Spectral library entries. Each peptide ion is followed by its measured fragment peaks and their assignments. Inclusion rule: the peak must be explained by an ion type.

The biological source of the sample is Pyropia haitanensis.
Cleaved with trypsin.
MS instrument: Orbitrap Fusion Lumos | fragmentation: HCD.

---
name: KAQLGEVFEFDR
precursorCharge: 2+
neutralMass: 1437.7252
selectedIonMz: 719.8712
productMz: [1310.643, 1239.615, 1222.569, 1111.545, 998.462, 941.451, 812.401, 713.329, 711.354, 710.861, 611.299, 566.259, 441.283, 437.212, 413.288, 328.197, 313.186, 311.175, 310.186, 200.140, 200.103, 187.070, 175.119]
i: [50, 78, 18, 55, 100, 22, 24, 22, 12, 10, 16, 6, 8, 9, 7, 6, 6, 7, 8, 8, 50, 6, 26]
assignment: ["y11", "y10", "y10-NH3", "y9", "y8", "y7", "y6", "y5", "precursor-NH3 2+", "precursor-H2O 2+", "y10-H2O 2+", "y4", "b4", "y3", "a4", "b3", "int AQL", "b3-NH3", "b3-H2O", "b2", "int AQ", "int GE", "y1"]
Estimated confidence: firm, 99%

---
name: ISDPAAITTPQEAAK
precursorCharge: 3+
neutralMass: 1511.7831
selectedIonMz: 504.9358
productMz: [845.434, 744.398, 668.374, 643.344, 555.282, 546.296, 537.276, 484.233, 418.230, 355.162, 322.172, 240.136, 201.125, 147.114, 129.102]
i: [39, 26, 12, 100, 50, 21, 14, 13, 13, 27, 20, 18, 17, 10, 17]
assignment: ["y8", "y7", "b7", "y6", "b6", "y5", "b6-H2O", "b5", "y4", "int PQE", "y6 2+", "int PAA", "b2", "y1", "y1-H2O"]
Estimated confidence: firm, 99%

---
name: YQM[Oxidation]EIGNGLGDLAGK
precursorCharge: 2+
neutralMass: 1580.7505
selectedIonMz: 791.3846
productMz: [1226.634, 1014.556, 901.480, 884.456, 730.415, 663.284, 568.214, 560.299, 388.254, 375.169, 292.131, 277.087, 275.171, 204.136, 147.113, 136.075]
i: [20, 29, 100, 15, 27, 12, 19, 27, 20, 14, 37, 20, 25, 23, 11, 56]
assignment: ["y13-CH4SO", "y11", "y10", "y10-NH3", "y8", "b5-H2O", "b4", "y6", "y4", "b3-CH4SO", "b2", "int M[Oxidation]E", "y3", "y2", "y1", "imm Y"]
Estimated confidence: firm, 99%

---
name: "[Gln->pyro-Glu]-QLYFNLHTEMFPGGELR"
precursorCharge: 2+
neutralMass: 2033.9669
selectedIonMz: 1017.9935
productMz: [1386.689, 1273.605, 1255.573, 1136.544, 1129.532, 1035.485, 906.460, 775.415, 762.383, 649.305, 637.309, 628.338, 535.263, 388.185, 288.203, 262.120, 175.119]
i: [20, 84, 14, 100, 11, 40, 34, 26, 20, 12, 19, 67, 19, 23, 15, 15, 20]
assignment: ["y12", "y11", "y11-H2O", "y10", "b9", "y9", "y8", "y7", "b6", "b5", "y11 2+", "y6", "b4", "b3", "y2", "int FN", "y1"]
Estimated confidence: firm, 99%

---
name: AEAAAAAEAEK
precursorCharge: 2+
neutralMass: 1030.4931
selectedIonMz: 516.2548
productMz: [831.425, 760.387, 689.350, 618.314, 556.272, 547.276, 485.237, 476.238, 457.243, 414.201, 396.192, 347.194, 343.163, 325.153, 285.157, 276.157, 272.126, 258.146, 254.114, 214.119, 201.087, 183.079, 173.092, 147.113, 143.081, 130.087, 129.103, 115.087, 102.055]
i: [94, 53, 74, 50, 5, 28, 13, 14, 3, 14, 4, 21, 18, 6, 8, 8, 56, 5, 6, 12, 100, 3, 79, 8, 12, 2, 2, 7, 9]
assignment: ["y9", "y8", "y7", "y6", "b7", "y5", "b6", "y4", "a6", "b5", "b5-H2O", "y3", "b4", "b4-H2O", "int AAAA", "y2", "b3", "y2-H2O", "b3-H2O", "int AAA", "b2", "b2-H2O", "a2", "y1", "int AA", "y1-NH3", "y1-H2O", "int AA-CO", "imm E"]
Estimated confidence: firm, 99%